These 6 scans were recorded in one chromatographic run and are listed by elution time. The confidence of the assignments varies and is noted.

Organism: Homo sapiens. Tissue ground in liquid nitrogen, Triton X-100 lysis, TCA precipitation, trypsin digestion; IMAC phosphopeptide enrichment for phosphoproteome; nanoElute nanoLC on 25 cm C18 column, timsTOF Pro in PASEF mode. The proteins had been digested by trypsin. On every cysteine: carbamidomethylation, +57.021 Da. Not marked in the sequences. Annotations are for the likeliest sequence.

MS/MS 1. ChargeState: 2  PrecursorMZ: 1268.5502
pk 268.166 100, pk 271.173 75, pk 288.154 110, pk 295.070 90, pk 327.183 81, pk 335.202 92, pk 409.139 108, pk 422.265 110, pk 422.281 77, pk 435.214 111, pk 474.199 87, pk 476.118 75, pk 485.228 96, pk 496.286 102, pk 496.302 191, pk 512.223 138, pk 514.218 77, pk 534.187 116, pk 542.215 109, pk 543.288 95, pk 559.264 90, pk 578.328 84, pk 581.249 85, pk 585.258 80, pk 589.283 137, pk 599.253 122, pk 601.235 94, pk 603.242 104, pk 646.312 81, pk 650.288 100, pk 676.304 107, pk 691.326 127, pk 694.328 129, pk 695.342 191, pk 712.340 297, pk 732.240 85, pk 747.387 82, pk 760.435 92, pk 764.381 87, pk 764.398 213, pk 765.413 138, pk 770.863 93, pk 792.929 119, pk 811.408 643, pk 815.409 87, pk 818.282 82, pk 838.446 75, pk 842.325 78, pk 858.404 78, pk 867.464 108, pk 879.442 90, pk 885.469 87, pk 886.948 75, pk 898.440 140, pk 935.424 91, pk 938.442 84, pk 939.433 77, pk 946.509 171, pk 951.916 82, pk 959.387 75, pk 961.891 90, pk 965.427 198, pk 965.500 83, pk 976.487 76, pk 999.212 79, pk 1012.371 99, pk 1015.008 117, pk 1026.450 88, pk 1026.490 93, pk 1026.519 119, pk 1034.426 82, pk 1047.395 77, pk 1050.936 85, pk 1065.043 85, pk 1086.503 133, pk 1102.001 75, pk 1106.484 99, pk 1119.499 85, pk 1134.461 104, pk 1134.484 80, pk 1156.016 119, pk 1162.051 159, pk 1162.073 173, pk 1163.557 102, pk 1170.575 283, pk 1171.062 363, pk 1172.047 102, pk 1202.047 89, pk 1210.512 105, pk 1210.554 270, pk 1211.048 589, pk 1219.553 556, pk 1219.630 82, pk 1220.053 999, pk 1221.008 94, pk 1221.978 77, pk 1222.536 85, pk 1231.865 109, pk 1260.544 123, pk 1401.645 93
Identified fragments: 422.28 y3 +FKK; 589.28 y4 +S(+79.97); 676.30 y5 +S; 965.43 y8 +TST; 512.22 b5; 599.25 b6 +S; 712.34 b7 +L; 811.41 b8 +V; 898.44 b9 +S; 1026.49 b11 +GA; 578.33 y5-H3PO4; 867.46 y8-H3PO4; 1106.48 y10-NH3; 581.25 b6-H2O; 694.33 b7-H2O; 1219.55 precursor-H3PO4(2+); 1220.05 precursor-H3PO4(2+) iso1
Suggested sequence: HGSMVSLVSGAS(+79.97)GYSATSTSS(+79.97)FKK
Confidence: doubtful, 20%
Also possible: HGSMVSLVSGASGYS(+79.97)ATSTSS(+79.97)FKK, doubtful, 15%; HGSMVSLVSGAS(+79.97)GYSATSTS(+79.97)SFKK, doubtful, 15%; HGSMVSLVSGASGYS(+79.97)ATSTS(+79.97)SFKK, doubtful, 10%

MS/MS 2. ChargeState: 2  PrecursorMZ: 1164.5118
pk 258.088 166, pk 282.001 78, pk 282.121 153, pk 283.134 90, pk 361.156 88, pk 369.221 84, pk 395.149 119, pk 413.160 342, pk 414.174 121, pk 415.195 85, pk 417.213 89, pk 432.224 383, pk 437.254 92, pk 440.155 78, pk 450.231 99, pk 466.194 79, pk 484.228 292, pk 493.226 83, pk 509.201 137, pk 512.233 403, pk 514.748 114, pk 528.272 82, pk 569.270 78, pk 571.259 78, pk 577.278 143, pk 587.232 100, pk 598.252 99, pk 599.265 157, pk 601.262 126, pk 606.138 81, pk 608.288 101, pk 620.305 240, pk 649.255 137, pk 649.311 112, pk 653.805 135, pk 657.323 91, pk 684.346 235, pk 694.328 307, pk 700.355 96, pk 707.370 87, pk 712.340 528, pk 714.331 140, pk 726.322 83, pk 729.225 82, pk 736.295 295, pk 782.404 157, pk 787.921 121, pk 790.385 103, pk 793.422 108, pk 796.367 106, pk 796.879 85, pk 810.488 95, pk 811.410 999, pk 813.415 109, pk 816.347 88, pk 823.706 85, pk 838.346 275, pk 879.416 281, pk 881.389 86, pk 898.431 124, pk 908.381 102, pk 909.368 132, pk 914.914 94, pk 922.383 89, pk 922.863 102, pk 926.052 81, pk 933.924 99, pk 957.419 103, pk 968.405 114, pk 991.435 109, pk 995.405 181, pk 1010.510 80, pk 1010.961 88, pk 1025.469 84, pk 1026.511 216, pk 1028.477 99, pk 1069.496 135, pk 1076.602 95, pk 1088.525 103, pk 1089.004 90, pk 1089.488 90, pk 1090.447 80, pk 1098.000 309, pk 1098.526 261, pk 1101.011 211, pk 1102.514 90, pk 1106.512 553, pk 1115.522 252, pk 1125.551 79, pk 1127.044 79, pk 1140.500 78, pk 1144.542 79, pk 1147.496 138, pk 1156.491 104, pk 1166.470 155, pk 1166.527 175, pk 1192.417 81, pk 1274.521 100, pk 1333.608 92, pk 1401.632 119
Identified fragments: 649.26 y5; 736.30 y6 +S; 908.38 y8 +AT; 995.41 y9 +S; 282.12 b3 +HGS; 413.16 b4 +M; 512.23 b5 +V; 599.27 b6 +S; 712.34 b7 +L; 811.41 b8 +V; 898.43 b9 +S; 1026.51 b11 +GA; 1333.61 b14 +SGY; 796.88 b17(2+) +SAT; 450.23 y4-H3PO4; 395.15 b4-H2O; 694.33 b7-H2O; 1115.52 precursor-H3PO4(2+)
Suggested sequence: HGSMVSLVSGASGYSATSTSS(+79.97)FK
Confidence: tentative, 50%
Also possible: HGSMVSLVSGASGYSATSTS(+79.97)SFK, tentative, 40%; HGSMVSLVSGASGYSATS(+79.97)TSSFK, doubtful, 5%

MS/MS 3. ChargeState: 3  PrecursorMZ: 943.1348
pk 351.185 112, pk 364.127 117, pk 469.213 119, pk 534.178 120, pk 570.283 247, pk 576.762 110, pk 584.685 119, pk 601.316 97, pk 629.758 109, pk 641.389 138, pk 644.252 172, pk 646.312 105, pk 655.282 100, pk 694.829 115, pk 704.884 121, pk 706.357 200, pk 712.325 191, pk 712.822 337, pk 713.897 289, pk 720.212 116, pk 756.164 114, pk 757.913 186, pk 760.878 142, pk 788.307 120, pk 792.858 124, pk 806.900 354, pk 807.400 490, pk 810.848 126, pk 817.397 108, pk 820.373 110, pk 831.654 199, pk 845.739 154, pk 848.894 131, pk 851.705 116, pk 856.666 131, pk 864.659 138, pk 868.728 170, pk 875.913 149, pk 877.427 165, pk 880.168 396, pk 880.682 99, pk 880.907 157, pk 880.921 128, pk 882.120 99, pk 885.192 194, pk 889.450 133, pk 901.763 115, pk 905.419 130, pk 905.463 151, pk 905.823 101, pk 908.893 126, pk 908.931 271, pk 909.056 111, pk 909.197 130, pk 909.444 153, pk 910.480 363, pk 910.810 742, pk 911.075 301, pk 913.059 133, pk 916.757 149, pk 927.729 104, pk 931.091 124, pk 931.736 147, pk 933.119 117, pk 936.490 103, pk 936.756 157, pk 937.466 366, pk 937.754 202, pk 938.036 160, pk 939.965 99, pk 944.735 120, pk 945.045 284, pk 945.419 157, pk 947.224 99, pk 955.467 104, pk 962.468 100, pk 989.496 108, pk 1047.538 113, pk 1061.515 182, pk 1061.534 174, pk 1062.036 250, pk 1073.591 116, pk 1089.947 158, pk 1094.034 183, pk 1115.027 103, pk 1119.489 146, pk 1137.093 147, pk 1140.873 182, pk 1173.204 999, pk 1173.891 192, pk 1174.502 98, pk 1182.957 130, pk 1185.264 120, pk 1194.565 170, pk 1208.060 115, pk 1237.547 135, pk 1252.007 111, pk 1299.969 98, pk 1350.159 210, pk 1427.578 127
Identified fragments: nothing assigned
Suggested sequence: not identified

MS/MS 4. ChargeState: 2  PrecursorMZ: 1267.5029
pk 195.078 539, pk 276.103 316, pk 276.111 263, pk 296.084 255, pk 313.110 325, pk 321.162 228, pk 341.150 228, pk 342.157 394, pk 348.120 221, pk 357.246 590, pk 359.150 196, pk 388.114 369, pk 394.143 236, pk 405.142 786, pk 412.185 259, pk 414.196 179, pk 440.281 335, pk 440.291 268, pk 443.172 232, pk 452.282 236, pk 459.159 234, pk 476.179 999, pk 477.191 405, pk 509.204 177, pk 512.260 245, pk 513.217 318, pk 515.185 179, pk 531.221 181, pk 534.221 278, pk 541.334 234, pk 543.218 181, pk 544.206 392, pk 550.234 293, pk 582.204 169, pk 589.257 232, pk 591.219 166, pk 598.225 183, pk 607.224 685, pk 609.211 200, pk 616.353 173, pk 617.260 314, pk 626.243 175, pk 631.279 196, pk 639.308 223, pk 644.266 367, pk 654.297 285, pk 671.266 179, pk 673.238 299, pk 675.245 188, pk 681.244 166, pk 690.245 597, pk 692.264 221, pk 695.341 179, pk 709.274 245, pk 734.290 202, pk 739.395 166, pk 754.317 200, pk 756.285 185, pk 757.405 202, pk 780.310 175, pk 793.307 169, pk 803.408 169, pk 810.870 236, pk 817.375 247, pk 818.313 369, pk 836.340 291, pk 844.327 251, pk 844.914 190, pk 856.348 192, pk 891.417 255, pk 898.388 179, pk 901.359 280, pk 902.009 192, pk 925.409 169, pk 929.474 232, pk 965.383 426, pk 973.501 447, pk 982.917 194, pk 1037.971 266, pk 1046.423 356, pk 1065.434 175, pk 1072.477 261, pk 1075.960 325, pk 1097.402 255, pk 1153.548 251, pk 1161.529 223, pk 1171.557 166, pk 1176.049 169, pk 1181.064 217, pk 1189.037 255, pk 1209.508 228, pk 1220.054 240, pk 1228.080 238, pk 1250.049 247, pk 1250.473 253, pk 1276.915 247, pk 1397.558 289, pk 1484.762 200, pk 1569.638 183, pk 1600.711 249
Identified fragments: 357.25 y3 +PIK; 639.31 y5 +TT(+79.97); 1569.64 y13; 1065.43 y18(2+); 276.10 b2 +M(+15.99)Q; 405.14 b3 +E; 476.18 b4 +A; 607.22 b5 +M; 836.34 b7 +TQ; 965.38 b8 +E; 440.29 y4-H3PO4; 541.33 y5-H3PO4; 757.41 y7-H3PO4; 626.24 y10-NH3(2+); 1600.71 y14-H3PO4; 388.11 b3-NH3; 459.16 b4-NH3; 543.22 b5-CH4SO; 644.27 b6-CH4SO; 818.31 b7-H2O; 1046.42 b9-H2O
Suggested sequence: M(+15.99)QEAMTQEVSDVFS(+79.97)DTTT(+79.97)PIK
Confidence: leaning, 75%
Also possible: M(+15.99)QEAMTQEVS(+79.97)DVFSDTTT(+79.97)PIK, doubtful, 10%; M(+15.99)QEAMTQEVSDVFS(+79.97)DTT(+79.97)TPIK, doubtful, 5%

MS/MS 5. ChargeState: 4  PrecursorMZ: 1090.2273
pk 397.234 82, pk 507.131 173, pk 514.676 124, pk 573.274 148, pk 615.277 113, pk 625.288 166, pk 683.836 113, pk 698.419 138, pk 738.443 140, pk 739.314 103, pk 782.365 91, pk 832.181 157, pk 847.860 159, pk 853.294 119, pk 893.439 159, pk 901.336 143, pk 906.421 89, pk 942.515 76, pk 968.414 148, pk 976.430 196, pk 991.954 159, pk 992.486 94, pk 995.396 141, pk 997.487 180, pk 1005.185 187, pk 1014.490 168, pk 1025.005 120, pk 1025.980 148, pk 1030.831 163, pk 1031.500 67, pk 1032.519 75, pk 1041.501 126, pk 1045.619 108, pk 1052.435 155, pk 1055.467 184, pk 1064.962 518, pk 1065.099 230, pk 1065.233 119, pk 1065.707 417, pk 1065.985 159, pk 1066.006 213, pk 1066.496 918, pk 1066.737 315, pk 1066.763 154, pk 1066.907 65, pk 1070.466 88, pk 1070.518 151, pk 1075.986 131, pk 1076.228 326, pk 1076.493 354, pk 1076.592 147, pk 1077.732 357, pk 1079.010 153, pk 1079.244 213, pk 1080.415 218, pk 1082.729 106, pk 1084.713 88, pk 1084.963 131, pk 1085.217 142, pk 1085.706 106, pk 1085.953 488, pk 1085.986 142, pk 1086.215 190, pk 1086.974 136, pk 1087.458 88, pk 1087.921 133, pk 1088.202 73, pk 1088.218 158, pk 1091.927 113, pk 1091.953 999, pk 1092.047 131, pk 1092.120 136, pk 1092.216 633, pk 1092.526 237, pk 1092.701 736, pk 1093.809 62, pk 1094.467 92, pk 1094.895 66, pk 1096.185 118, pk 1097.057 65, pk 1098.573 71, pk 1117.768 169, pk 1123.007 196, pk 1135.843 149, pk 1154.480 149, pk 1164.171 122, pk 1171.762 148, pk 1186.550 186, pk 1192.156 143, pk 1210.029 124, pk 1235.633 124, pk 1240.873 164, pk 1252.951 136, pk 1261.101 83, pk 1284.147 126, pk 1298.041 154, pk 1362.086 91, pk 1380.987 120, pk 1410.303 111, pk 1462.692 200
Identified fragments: nothing assigned
Suggested sequence: no peptide assigned

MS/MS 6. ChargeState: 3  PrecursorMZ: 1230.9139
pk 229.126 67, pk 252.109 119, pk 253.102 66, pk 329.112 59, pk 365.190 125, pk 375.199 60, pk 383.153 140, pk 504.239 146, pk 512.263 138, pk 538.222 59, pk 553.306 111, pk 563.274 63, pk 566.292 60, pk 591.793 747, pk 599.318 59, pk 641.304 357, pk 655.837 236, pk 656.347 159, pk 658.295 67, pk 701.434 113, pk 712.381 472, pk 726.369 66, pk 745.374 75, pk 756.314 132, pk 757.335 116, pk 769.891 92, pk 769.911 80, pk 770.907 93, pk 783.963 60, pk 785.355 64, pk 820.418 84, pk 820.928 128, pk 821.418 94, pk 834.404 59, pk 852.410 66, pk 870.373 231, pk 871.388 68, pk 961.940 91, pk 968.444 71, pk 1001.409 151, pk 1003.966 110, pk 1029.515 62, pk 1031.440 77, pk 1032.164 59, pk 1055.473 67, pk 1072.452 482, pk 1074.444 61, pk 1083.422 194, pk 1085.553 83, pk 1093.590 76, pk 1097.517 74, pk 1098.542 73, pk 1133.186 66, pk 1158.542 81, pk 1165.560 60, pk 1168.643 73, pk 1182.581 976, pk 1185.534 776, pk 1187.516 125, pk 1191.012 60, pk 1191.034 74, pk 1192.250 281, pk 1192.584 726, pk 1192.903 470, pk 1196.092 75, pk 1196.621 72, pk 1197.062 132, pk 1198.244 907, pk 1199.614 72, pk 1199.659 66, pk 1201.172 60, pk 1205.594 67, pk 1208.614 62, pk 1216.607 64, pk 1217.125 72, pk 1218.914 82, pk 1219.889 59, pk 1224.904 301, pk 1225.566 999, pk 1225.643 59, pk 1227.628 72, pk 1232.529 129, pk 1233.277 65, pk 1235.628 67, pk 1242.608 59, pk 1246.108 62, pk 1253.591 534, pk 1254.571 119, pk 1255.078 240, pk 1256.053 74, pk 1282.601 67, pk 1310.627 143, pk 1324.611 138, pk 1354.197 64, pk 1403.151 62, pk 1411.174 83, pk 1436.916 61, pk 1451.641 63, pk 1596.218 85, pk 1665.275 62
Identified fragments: 1085.55 y11; 1182.58 y12 +P; 591.79 y12(2+); 655.84 y13(2+) +K; 712.38 y14(2+) +L; 769.89 y15(2+) +D; 820.42 y16(2+) +T; 1253.59 y24(2+); 1411.17 y27(2+) +MAL; 252.11 b2 +HN; 365.19 b3 +L; 512.26 b4 +F; 641.30 b5 +E; 870.37 b7 +DN; 1001.41 b8 +M; 1072.45 b9 +A; 1185.53 b10 +L; 1282.60 b11 +P; 1191.01 b21(2+); 1255.08 b22(2+) +K; 229.13 y2-NH3; 1165.56 y12-NH3; 1198.24 precursor-H3PO4(3+); 1224.90 precursor-H2O(3+); 375.20 internal-NLF
Suggested sequence: HNLFEDNMALPSES(+79.97)VSSLTDLKPPTGSNQASPAR
Confidence: doubtful, 30%
Also possible: HNLFEDNMALPSESVS(+79.97)SLTDLKPPTGSNQASPAR, doubtful, 25%; HNLFEDNMALPS(+79.97)ESVSSLTDLKPPTGSNQASPAR, doubtful, 20%; HNLFEDNMALPSESVSS(+79.97)LTDLKPPTGSNQASPAR, doubtful, 15%